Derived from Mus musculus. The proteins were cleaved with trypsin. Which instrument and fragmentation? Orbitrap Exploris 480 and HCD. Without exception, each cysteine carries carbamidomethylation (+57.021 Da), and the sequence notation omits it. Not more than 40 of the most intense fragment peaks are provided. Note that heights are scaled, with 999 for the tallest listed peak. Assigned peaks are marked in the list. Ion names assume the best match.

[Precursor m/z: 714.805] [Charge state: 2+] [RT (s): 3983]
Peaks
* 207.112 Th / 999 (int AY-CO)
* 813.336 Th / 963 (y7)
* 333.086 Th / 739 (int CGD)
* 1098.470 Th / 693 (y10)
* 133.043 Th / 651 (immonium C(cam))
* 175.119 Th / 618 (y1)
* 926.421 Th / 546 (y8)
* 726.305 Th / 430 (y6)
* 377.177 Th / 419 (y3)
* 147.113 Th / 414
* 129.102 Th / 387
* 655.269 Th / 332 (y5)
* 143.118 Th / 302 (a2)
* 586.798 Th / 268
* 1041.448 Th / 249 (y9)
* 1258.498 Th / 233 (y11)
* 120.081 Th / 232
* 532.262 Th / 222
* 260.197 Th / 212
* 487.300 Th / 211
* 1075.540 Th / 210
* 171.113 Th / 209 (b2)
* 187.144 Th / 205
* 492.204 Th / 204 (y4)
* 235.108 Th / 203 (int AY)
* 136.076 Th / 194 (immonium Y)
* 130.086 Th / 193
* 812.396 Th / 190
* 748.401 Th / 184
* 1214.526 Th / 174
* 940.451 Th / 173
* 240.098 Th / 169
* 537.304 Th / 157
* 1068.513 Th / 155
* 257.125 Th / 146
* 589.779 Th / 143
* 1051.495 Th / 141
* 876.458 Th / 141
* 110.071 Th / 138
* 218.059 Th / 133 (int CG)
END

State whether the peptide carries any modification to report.
Modifications to report: none.

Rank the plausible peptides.
VACGDLSAYDSDR [near certain, 99%]

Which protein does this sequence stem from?
tRNA (cytidine(32)/guanosine(34)-2'-O)-methyltransferase (Ftsj1, Q8CBC7), residues 236 to 248.

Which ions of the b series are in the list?
b2.

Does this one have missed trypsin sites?
Missed cleavages: none.

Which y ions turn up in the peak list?
y1, y3, y4, y5, y6, y7, y8, y9, y10 and y11.